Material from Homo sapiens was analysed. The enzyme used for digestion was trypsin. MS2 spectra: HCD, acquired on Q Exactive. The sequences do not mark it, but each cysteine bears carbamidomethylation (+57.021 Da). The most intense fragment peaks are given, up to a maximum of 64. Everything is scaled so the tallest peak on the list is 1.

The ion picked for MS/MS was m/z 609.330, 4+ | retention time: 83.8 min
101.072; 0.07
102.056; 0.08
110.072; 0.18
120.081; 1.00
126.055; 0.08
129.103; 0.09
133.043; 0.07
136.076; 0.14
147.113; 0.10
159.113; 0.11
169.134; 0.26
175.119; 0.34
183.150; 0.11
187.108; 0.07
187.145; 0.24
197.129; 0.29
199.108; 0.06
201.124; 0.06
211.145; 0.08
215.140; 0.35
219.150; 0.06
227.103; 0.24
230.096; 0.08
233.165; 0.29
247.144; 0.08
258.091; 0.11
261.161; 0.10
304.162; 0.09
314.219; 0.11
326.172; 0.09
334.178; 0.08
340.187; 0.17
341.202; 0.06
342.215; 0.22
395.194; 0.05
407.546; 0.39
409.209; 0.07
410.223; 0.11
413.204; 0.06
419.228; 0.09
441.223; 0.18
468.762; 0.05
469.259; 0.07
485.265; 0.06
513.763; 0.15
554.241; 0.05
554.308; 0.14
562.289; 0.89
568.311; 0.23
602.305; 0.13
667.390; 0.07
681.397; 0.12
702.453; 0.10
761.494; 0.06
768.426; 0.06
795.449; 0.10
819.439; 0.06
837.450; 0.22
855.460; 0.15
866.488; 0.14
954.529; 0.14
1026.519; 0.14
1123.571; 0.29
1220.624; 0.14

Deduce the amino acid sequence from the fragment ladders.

Converting the precursor at m/z 609.330 (4+) to neutral mass gives 2433.291 Da.

With water plus a proton (19.018) as the starting point, the y ladder from the C-terminus reads:
y1 175.119: +156.101 = R
y2 304.162: +129.043 = E
y3 441.223: +137.061 = H
y4 554.308: +113.085 = L/I
y5 667.390: +113.082 = L/I
y6 795.449: +128.059 = Q
y7 866.488: +71.039 = A
y8 1026.519: +160.031 = C(+57.02)
y9 1123.571: +97.052 = P
y10 1220.624: +97.053 = P
The gap from the last y ion to the whole peptide (MH+) is 1213.67, which corresponds to a stretch that the mass alone does not identify

b ions read from the N-terminal end; the starting point is a proton (1.007):
b? 342.215: +341.208 = a stretch that the mass alone does not identify
b? 568.311: +226.096 = possibly E + P
b? 681.397: +113.086 = L/I
b? 768.426: +87.029 = S
b? 855.460: +87.034 = S
b? 954.529: +99.069 = V

From b 954.529, y 1220.624 and the neutral mass: 260.15 = possibly F + L/I

The steps fix <341.208><226.096>LSSV<260.15>PPCAQLLHER, where a mass stands for residues that they leave open. Leu and Ile weigh the same, so both are written L.

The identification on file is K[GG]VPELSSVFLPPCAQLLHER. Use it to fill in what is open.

K[GG]V weighs 341.206, for the gap of 341.208.
PE weighs 226.095, for the gap of 226.096.
FL weighs 260.152, for the gap of 260.15.
Whole peptide: calculated 2433.284 Da, measured 2433.291.

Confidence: 99%
What each peak is:
120.081	imm(F)
562.289	y9 2+
407.546	y10 3+
175.119	y1
1123.571	y9
233.165	internal-FL-CO
197.129	internal-VP
169.134	internal-VP-CO
227.103	internal-PE
568.311	b4
837.450	b7-H2O
342.215	b2
441.223	y3
110.072	imm(H)
340.187	internal-PEL
513.763	y8 2+
855.460	b7
866.488	y7
554.308	y4
1026.519	y8
1220.624	y10
954.529	b8
602.305	y10-NH3 2+
681.397	b5
183.150	internal-LP-CO
258.091	internal-PC
159.113	internal-SV-CO
314.219	a2
795.449	y6
261.161	internal-FL
419.228	b7-H2O 2+
326.172	internal-VPE
304.162	y2
247.144	internal-VF
334.178	internal-SVF
211.145	internal-LP
102.056	imm(E)
230.096	internal-PC-CO
133.043	imm(C(cam))
187.108	internal-SV
101.072	imm(Q)
667.390	y5
469.259	b8-NH3 2+
219.150	internal-VF-CO
199.108	internal-PE-CO
341.202	b5 2+
768.426	b6
201.124	internal-LS
468.762	b8-H2O 2+
554.241	internal-PPCAQ